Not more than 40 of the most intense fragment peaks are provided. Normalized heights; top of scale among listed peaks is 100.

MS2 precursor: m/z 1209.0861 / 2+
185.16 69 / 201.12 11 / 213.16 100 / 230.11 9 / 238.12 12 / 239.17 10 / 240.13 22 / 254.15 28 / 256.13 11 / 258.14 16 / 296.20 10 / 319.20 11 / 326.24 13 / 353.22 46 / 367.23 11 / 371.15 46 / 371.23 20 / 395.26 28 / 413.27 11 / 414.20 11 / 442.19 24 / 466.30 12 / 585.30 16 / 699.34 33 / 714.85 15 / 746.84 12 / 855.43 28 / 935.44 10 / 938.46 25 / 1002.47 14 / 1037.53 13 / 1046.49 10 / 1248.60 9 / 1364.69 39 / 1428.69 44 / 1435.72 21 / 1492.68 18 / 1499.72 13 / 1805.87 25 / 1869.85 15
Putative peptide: VIISAPSADAPM(ox)FVM(ox)GVNHETAK
Chance of being right: 0.90
Also possible: n/a
Modified residues: oxidation on M12 and oxidation on M15 | Share of listed intensity explained: 66% | Bonds covered: 10 of 22 | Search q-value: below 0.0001 | Source protein: Glyceraldehyde-3-phosphate dehydrogenase (Fjoh_4590, A5FB24) | Position in protein: 118-140 | Protein's organism: Flavobacterium johnsoniae | Observed mass: 2416.158 Da | Order not fixed by the main ion series: V1-I2, A5-A10, P11-M12, F13-V14, G16-V17, H19-E20, T21-K23
Fragment matches: y_3 = 319.20, y_5 = 585.30, y_6 = 699.34, y_8 = 855.43, y_9 = 1002.47, y_11 = 1248.60, y_13 = 1492.68, y_13++ = 746.84, b_2 = 213.16, b_3 = 326.24, b_4 = 413.27, y_2-NH3 = 201.12, y_9-CH4SO = 938.46, y_10-CH4SO = 1037.53, y_13-CH4SO = 1428.69, y_13-CH4SO++ = 714.85, y_14-CH4SO = 1499.72, b_4-H2O = 395.26, b_5-H2O = 466.30, a_2 = 185.16, internal SAP-H2O = 238.12, internal SAP = 256.13, internal PSAD = 371.15, internal PSADA = 442.19

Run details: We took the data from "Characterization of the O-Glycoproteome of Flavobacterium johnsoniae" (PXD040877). The sample was obtained from Flavobacterium johnsoniae UW101. Sample details: strain: UW101; material: soluble fraction; extract: SDS-PAGE gel bands, trypsin digest. Digestion enzyme: trypsin. Instrument = Orbitrap Fusion Lumos.